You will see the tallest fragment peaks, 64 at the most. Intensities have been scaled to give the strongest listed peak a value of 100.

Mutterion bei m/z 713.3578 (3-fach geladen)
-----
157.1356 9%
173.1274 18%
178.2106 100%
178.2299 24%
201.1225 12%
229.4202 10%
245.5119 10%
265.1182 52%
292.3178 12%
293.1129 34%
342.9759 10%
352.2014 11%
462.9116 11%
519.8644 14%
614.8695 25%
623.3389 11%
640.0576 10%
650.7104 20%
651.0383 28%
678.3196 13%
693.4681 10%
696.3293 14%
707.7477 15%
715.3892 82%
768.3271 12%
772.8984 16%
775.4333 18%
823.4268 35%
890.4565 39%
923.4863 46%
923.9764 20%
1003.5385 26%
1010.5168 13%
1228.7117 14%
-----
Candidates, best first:
1. YESLTDPSK(+114.04)LDSGKELK(+114.04) | possible, 40%
2. YESLTDPSK(+114.04)LDSGK(+114.04)ELK | unlikely, 15%
Annotation (best match): 173.1274 [internal-SL-CO]; 201.1225 [internal-SL]; 265.1182 [a(2)]; 293.1129 [b(2)]; 623.3389 [y(9)++]; 715.3892 [y(11)++]; 772.8984 [y(12)++]; 775.4333 [y(6)]; 823.4268 [y(13)++]; 890.4565 [y(7)]; 923.4863 [y(15)++]; 1003.5385 [y(8)]

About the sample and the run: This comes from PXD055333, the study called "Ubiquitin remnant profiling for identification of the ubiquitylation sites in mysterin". Sample organism: Homo sapiens. Conditions of this sample: strain: HEK293T; material: cells; genotype: mysterin RING finger mutant (H4014N) overexpression; extract: K-ε-GG ubiquitin remnant peptide enrichment. Proteins were digested with trypsin. Instrument and fragmentation method: Orbitrap Fusion Lumos, HCD.